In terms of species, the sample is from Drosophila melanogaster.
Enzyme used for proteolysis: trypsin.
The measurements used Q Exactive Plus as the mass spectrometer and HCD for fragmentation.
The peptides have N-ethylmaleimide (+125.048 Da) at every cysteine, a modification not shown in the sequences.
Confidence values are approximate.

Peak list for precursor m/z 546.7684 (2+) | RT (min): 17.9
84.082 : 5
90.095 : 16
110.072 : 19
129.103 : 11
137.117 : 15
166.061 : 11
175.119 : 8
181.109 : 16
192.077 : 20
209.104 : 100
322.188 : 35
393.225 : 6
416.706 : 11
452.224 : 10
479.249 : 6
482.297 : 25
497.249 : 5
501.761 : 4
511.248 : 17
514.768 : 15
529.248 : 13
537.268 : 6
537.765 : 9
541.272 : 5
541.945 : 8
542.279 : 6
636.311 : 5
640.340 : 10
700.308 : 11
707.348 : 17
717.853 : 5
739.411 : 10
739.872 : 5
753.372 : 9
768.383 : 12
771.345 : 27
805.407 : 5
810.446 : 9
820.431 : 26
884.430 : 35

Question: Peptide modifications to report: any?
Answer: Yes. To report: oxidation on M8.

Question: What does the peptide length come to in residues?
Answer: Number of residues: 9.

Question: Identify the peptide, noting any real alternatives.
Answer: AHLASQYM[+15.9949]R
Assignment confidence: 99%

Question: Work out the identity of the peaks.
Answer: 110.072 [imm. H], 175.119 [y1], 181.109 [a2], 209.104 [b2], 322.188 [b3], 393.225 [b4], 479.249 [y8-CH4SO++], 511.248 [y8++], 514.768 [precursor-CH4SO++], 537.765 [precursor-H2O++], 636.311 [y5-CH4SO], 700.308 [y5], 707.348 [y6-CH4SO], 753.372 [b7-H2O], 771.345 [y6], 820.431 [y7-CH4SO], 884.430 [y7]

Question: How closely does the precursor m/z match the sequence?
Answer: Calculated m/z: 546.7664; error: +3.7 ppm.

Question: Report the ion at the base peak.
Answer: mz=209.104; ion=b2; description=the first 2 residues (AH), charge 1+

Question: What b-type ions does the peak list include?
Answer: b2, b3 and b4.

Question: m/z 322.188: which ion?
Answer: mz=322.188; ion=b3; description=the first 3 residues (AHL), charge 1+